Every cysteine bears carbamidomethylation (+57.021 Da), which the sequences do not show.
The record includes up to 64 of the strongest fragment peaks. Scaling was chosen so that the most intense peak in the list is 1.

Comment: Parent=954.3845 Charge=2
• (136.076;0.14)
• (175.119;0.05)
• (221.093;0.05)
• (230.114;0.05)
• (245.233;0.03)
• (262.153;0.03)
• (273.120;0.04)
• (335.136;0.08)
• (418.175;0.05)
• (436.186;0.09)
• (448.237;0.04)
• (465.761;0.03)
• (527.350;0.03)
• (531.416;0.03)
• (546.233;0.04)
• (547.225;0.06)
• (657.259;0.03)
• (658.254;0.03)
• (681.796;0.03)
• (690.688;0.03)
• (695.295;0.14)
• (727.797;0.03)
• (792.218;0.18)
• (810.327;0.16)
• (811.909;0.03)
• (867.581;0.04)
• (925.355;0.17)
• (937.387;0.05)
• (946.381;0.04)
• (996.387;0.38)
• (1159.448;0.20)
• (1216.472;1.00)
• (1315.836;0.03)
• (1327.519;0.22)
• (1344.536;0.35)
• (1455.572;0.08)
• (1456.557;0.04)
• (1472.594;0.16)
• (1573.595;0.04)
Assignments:
m/z 175.119: y1
m/z 262.153: y2
m/z 448.237: y3
m/z 695.295: y5
m/z 810.327: y6
m/z 925.355: y7
m/z 996.387: y8
m/z 1159.448: y9
m/z 1216.472: y10
m/z 1344.536: y11
m/z 1472.594: y12
m/z 221.093: b2
m/z 335.136: b3
m/z 436.186: b4
m/z 1327.519: y11-NH3
m/z 1455.572: y12-NH3
m/z 727.797: y12-H2O++
m/z 418.175: b4-H2O
m/z 546.233: b5-H2O
m/z 547.225: b5-NH3
m/z 230.114: internal TQ
m/z 273.120: internal GNT
m/z 136.076: Y immonium
m/z 1456.557: y12-NH3 isotope
Hits:
1. YGNTQQGYADDSCWSR (99%)
Molecular formula: C79H110N24O30S | Monoisotopic mass: 1906.7540 Da | Mass error: +0.2 ppm | Share of listed intensity explained: 85% | Bond coverage: 13 of 15 | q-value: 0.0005 | Order not fixed by the main ion series: Y1-G2, S12-C13

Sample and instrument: Sample source (organism): Enterobacter cloacae. The sample: strain: ATCC 23355; material: cell lysate; extract: streptavidin enrichment of click-labelled proteins. Peptides were generated by digestion with trypsin. Instrument | Q Exactive Plus. Peaks come from MaxQuant's processed lists, in which most multiply charged fragments are given as 1+.